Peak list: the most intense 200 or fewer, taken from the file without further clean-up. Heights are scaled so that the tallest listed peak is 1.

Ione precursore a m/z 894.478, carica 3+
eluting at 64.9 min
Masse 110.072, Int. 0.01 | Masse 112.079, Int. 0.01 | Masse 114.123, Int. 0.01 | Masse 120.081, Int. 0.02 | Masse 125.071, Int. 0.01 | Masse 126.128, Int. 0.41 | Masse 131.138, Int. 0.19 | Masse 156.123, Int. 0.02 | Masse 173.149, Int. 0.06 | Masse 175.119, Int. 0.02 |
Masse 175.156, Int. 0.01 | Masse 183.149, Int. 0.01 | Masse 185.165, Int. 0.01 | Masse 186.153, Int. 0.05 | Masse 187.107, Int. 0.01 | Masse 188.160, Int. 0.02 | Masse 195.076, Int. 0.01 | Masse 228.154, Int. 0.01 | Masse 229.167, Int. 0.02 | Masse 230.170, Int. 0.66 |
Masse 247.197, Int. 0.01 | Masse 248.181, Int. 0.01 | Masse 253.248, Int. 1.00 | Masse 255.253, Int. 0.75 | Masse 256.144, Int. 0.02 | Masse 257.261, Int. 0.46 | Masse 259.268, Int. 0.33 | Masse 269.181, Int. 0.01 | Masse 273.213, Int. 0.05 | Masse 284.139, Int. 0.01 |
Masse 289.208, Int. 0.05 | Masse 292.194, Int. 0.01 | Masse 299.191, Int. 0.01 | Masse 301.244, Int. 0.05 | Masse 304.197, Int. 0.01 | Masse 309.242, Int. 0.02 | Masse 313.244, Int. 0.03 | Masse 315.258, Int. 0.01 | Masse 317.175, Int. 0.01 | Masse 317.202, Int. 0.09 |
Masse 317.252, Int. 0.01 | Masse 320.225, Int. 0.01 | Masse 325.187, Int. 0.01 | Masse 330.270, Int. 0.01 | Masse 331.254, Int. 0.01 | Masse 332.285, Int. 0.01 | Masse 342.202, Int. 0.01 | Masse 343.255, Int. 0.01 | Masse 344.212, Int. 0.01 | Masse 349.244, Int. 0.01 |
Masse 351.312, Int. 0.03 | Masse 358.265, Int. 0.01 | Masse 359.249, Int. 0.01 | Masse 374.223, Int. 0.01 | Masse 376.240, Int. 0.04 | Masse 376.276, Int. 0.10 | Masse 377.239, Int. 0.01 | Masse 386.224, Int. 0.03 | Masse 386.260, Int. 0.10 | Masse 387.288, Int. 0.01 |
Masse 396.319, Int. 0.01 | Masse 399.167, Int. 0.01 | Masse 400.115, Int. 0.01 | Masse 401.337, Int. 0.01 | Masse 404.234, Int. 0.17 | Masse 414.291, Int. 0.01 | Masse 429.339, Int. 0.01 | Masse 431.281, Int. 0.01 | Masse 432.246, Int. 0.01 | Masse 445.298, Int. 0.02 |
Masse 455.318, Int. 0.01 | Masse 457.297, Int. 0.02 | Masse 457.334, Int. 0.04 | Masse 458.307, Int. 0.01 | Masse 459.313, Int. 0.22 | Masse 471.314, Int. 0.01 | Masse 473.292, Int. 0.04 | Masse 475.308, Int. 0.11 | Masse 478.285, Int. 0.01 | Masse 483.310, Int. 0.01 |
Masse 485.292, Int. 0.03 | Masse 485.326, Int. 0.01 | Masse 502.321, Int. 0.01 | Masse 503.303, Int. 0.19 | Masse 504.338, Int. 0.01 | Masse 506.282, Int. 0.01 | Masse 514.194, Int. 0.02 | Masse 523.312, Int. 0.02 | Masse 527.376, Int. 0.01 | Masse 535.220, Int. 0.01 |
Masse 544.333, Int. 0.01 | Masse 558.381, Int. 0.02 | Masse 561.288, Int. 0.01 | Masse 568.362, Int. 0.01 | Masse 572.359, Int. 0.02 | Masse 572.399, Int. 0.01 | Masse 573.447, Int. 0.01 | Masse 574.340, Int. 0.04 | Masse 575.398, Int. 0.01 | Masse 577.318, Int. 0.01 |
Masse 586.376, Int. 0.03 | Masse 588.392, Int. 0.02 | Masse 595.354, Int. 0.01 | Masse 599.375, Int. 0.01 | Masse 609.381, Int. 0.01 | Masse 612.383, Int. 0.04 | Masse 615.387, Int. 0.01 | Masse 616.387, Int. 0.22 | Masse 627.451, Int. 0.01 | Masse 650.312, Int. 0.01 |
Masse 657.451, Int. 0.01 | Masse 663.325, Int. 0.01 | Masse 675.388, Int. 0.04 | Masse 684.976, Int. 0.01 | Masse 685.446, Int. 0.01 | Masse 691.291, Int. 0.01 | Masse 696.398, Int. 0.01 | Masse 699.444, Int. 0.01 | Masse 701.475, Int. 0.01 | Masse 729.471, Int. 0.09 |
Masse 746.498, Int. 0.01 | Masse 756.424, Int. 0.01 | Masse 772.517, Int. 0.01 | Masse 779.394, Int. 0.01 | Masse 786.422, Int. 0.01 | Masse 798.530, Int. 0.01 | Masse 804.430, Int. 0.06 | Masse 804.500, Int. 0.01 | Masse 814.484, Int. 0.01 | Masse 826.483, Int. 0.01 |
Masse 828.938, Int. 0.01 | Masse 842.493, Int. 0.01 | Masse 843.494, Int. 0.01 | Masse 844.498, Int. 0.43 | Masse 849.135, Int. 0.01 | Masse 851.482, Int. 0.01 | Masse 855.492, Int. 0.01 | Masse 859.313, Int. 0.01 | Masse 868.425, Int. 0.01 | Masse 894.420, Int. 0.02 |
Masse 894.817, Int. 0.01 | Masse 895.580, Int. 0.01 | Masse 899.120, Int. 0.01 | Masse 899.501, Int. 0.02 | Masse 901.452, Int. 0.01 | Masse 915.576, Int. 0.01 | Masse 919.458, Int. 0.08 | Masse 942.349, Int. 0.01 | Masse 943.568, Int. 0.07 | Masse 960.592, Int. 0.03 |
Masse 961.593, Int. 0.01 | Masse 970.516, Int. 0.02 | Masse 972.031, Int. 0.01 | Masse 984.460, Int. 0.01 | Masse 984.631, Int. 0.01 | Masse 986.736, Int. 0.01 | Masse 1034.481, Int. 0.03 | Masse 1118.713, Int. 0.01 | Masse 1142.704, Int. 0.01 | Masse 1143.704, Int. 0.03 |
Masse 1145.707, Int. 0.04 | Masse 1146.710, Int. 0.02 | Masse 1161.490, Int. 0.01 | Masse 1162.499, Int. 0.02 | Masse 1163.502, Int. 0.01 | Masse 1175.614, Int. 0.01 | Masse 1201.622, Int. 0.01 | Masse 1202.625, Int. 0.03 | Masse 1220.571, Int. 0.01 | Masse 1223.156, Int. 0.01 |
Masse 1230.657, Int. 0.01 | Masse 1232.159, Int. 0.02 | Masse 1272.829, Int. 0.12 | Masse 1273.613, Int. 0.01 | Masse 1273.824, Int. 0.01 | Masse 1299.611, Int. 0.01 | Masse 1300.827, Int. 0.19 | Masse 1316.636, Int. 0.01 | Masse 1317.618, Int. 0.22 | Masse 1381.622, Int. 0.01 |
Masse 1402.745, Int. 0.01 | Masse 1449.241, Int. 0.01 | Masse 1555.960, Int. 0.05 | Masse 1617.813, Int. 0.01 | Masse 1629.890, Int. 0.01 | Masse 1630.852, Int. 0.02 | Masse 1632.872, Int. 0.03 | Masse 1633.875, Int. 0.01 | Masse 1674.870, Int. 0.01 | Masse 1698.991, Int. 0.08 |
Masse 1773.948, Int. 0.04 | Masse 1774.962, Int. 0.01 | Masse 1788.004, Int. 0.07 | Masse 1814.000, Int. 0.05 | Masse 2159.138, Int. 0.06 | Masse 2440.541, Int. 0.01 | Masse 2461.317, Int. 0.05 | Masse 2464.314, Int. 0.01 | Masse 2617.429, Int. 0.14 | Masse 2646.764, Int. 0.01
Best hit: (tmt)-SSVLLDVK(tmt)PWDDETDM(ox)K(tmt)
Assignment confidence: 0.90
Modifications: a TMT 6/10/11-plex tag on the N-terminus, a TMT 6/10/11-plex tag on K8, oxidation on M16 and a TMT 6/10/11-plex tag on K17
Matched intensity: 49%
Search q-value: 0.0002
Measured neutral mass: 2680.412 Da
Peak identities:
y1: 376.276
y2: 523.312
y5: 868.425
y9: 1381.622
b1: 317.202
b2: 404.234
b3: 503.303
b4: 616.387
b5: 729.471
b6: 844.498
b7: 943.568
b8: 1300.827
b9^2: 699.444
b11: 1698.991
b12: 1814.000
b13^2: 972.031
b15: 2159.138
y1-H2O: 358.265
y1-NH3: 359.249
y2-CH4SO: 459.313
y2-NH3: 506.282
y3-CH4SO: 574.340
y4-CH4SO: 675.388
y5-CH4SO: 804.430
y6-CH4SO: 919.458
y7-CH4SO: 1034.481
y8-CH4SO: 1220.571
y9-CH4SO: 1317.618
y10-CH4SO: 1674.870
y11-CH4SO: 1773.948
b2-H2O: 386.224
b3-H2O: 485.292
b6-H2O: 826.483
a1: 289.208
a2: 376.240
a3: 475.308
a4: 588.392
a5: 701.475
a7: 915.576
a8: 1272.829
internal LLD: 342.202
internal PWD: 399.167
internal PWDD: 514.194
internal DVK(tmt): 572.359
internal LDVK(tmt): 685.446
internal K(tmt)PWD: 756.424
cleaved tag: 230.170
reporter: 126.128
reporter: 131.138
a2 M+1: 377.239
a8 M+1: 1273.824
y11-CH4SO M+1: 1774.962

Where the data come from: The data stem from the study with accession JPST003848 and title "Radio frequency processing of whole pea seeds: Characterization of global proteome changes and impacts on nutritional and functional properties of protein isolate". Sample organism: Lathyrus oleraceus subsp. oleraceus. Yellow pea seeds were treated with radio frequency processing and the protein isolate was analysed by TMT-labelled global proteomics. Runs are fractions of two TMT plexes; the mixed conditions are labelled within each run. The peptides result from digestion with trypsin. The data come from Q Exactive.